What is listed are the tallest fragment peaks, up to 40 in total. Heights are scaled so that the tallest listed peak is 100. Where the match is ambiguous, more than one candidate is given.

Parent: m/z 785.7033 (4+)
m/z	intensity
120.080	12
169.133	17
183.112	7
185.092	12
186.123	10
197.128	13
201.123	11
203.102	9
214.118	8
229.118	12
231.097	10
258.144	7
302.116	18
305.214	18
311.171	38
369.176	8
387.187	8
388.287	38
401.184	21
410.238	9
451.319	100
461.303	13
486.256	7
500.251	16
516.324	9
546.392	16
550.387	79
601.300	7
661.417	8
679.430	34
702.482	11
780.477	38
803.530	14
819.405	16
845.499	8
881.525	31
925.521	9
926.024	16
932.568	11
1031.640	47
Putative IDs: {"VETGVLK(+304.21)P(+15.99)GMVVTFAPVNVTTEVK(+304.21)": "leaning, 70%", "VETGVLK(+304.21)PGM(+15.99)VVTFAPVNVTTEVK(+304.21)": "doubtful, 15%"}
Same sequence; the site is what is uncertain.
Fragment annotation, assuming the first: 451.319 = y1; 550.387 = y2; 1031.640 = b7; 311.171 = PVN internal; 780.477 = y4; 679.430 = y3; 881.525 = y5; 401.184 = P(+15.99)GMV internal; 305.214 = tag ion; 302.116 = P(+15.99)GM internal; 169.133 = PV-CO internal; 926.024 = b15 2+ isotope; 546.392 = LK(+304.21) internal; 500.251 = P(+15.99)GMVV internal; 197.128 = PV internal; 185.092 = TT-H2O internal; 120.080 = imm(F); 229.118 = b2; 201.123 = a2; 702.482 = GVLK(+304.21) internal; 231.097 = ET internal; 186.123 = VN-CO internal; 203.102 = TT internal; 925.521 = b15 2+; 410.238 = PVNV internal; 516.324 = b7 2+; 387.187 = b4; 214.118 = VN internal; 369.176 = b4-H2O; 661.417 = y3-H2O; 258.144 = TGV internal; 601.300 = P(+15.99)GMVVT internal; 486.256 = b5

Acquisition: The sample material stems from Homo sapiens. The proteins had been digested by trypsin. Setup: Orbitrap Exploris 480, HCD.